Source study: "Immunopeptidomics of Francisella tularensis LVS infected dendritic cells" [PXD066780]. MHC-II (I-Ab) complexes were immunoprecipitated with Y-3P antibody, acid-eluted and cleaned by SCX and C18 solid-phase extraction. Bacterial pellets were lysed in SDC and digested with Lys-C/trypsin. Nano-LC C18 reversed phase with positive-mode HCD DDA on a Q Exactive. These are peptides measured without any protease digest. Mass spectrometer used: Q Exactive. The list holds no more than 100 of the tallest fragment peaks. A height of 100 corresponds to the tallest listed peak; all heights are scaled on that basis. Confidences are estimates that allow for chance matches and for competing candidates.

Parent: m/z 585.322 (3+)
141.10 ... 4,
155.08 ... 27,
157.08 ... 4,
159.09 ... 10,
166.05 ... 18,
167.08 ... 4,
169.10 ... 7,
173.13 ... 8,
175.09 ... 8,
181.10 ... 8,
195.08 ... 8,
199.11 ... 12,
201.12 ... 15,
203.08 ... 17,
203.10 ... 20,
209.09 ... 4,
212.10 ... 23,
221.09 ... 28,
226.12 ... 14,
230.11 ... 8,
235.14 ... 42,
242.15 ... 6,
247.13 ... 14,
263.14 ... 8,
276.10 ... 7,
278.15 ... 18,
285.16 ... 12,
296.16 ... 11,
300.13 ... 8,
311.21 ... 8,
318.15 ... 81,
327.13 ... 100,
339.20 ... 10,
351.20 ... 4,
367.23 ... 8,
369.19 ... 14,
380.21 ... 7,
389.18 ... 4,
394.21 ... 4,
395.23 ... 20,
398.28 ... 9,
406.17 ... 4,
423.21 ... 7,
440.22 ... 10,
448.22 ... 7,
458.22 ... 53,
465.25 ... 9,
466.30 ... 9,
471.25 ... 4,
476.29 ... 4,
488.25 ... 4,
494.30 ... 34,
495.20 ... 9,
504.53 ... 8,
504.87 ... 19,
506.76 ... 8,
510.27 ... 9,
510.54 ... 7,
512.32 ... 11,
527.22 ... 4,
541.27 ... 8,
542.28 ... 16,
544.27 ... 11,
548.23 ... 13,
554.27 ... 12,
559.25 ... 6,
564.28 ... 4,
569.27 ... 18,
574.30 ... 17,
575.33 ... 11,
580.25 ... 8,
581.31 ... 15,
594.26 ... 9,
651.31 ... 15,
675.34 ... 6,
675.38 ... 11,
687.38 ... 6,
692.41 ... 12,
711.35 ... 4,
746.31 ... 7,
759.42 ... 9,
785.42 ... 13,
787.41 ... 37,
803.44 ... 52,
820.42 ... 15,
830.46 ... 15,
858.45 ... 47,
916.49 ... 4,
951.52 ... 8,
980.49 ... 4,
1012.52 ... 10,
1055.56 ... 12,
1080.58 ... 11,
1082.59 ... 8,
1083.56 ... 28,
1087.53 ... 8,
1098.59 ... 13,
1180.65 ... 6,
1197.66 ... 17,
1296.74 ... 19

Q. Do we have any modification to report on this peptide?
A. The answer is no.

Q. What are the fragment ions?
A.
247.13: y2
458.22: y5
951.52: y10
398.28: b4
512.32: b5
675.38: b6
803.44: b7
1098.59: b10
1197.66: b11
1296.74: b12
1080.58: b10-H2O

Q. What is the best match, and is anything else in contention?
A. KVGINYQPPTVVPGGDL, probability 99%

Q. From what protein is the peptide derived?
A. Tubulin alpha-1A chain (Tuba1a, P68369, Mus musculus), residues 352 to 368; it is shared, with other genes numbering 6.